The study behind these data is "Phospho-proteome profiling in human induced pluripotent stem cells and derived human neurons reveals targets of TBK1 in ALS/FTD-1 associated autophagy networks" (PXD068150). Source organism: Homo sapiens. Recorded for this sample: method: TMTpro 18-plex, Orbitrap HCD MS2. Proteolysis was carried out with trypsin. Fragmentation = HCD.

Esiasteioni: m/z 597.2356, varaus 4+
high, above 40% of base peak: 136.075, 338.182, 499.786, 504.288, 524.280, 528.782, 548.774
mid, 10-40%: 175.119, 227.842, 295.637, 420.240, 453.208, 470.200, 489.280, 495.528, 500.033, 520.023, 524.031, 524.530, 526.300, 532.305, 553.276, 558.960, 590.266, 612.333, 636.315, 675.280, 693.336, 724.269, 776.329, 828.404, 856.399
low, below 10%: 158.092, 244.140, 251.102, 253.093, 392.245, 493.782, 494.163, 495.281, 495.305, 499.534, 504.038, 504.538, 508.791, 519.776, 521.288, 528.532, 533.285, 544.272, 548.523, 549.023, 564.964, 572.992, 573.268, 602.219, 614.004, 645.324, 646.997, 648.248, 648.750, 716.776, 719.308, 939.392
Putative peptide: [+304.2071]-SEDGYHS[+79.9663]DGDYGEHDYR [99%]
Chemical formula: C91[13C]7H134N25[15N]2O41P
Precursor mass error: -0.4 ppm
Matched intensity: 37%
Protein: RNA-binding protein 5 (RBM5, P52756)
Protein positions: 72-88
Neutral mass: 2384.913 Da
Order taken from the database: H6-D10
Annotated peaks: 136.075 (imm. Y), 158.092 (y1-NH3), 175.119 (y1), 295.637 (y4(2+)), 338.182 (y2), 392.245 (b1), 453.208 (y3), 470.200 (y7(2+)), 521.288 (b2), 590.266 (y4), 636.315 (b3), 648.248 (y11-H3PO4(2+)), 648.750 (y11-H3PO4(2+) isotope), 675.280 (b10-H3PO4(2+)), 693.336 (b4), 716.776 (y12-H3PO4(2+)), 719.308 (y5), 724.269 (b10(2+)), 776.329 (y6), 828.404 (a5), 856.399 (b5), 939.392 (y7)